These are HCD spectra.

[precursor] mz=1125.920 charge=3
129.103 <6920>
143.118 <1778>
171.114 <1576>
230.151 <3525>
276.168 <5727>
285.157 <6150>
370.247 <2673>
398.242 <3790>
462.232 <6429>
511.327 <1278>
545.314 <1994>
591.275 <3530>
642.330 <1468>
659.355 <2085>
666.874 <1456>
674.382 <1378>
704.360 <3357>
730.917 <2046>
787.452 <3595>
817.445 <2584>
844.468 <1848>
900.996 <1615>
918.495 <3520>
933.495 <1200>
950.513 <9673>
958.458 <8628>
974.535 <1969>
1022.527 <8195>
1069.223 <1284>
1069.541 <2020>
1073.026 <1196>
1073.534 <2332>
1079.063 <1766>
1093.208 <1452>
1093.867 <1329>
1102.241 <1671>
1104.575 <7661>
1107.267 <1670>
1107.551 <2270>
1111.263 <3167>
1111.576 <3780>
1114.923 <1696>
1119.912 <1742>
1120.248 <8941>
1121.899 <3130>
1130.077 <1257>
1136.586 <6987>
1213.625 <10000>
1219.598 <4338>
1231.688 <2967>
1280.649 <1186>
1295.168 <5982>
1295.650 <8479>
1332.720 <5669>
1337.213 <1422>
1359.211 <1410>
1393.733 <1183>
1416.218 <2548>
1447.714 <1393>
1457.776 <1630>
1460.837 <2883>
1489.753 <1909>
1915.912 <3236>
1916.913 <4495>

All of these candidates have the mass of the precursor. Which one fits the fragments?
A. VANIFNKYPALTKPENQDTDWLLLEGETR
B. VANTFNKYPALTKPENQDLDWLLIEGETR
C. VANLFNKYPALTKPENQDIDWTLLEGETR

C

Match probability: 99%
Explained peaks:
143.118  a2
171.114  b2
230.151  internal TK
276.168  y2
285.157  b3
370.247  a4
398.242  b4
462.232  y4
511.327  internal PALTK
545.314  b5
591.275  y5
642.330  b6-17
659.355  b6
666.874  b12^2
704.360  y6
730.917  b13^2
787.452  b7
817.445  y7
900.996  b16^2
918.495  y8
933.495  b8-17
950.513  b8
958.458  y16^2
1022.527  b18^2
1073.026  y18^2
1073.534  y18^2+i
1079.063  b19^2
1104.575  y9
1119.912  p-18^3
1120.248  p-17^3
1136.586  b20^2
1213.625  y21^2
1219.598  y10
1231.688  b11
1295.168  y22^2
1332.720  b12
1359.211  y23^2
1416.218  y24^2
1447.714  y12
1457.776  b25^2
1460.837  b13
1489.753  y25^2
1915.912  y16
1916.913  y16+i